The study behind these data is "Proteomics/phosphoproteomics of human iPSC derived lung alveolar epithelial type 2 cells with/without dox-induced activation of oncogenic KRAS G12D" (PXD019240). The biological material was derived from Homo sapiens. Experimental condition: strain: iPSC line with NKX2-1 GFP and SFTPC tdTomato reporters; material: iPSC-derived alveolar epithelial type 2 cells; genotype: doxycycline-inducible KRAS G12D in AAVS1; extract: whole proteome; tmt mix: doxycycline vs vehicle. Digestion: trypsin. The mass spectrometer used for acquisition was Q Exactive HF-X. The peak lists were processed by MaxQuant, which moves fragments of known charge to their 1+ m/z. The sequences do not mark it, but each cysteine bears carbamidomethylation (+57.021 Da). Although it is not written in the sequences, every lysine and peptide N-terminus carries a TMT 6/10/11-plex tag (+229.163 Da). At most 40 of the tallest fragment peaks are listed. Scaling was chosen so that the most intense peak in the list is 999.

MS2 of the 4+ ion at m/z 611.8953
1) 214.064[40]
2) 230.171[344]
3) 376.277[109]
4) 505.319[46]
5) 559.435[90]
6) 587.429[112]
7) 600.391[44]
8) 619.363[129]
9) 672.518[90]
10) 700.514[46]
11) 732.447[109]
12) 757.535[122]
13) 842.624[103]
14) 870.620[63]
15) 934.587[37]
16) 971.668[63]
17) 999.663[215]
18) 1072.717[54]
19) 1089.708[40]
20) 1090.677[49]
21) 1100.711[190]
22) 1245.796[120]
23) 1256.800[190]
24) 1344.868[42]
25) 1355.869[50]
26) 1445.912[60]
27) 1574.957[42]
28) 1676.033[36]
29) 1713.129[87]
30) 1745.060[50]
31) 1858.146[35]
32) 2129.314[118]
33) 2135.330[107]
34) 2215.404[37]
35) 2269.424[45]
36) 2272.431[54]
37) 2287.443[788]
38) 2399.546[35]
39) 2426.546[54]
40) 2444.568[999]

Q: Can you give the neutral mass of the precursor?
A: A neutral mass of 2443.552 Da follows from (m/z − 1.00728) × 4.

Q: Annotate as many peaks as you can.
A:
mz,ion
230.171,tag ion
376.277,y1
505.319,y2
559.435,a1
587.429,b1
600.391,b7^2
619.363,y3
672.518,a2
700.514,b2
732.447,y4
757.535,b3
842.624,a4
870.620,b4
971.668,a5
999.663,b5
1072.717,a6
1089.708,y5
1100.711,b6
1245.796,y7
1256.800,b8
1344.868,y8
1355.869,b9
1445.912,y9
1574.957,y10
1713.129,b10
1745.060,y12
1858.146,y13
2444.568,prec

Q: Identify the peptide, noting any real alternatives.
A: KIGLETVGVKINEK
Conf.: secure

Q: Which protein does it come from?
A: Thioredoxin reductase 1, cytoplasmic (TXNRD1, Q16881), residues 449 to 462.

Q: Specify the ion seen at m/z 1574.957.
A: m/z 1574.957 is identified as y10, representing the last 10 residues (ETVGVKINEK), charge 1+.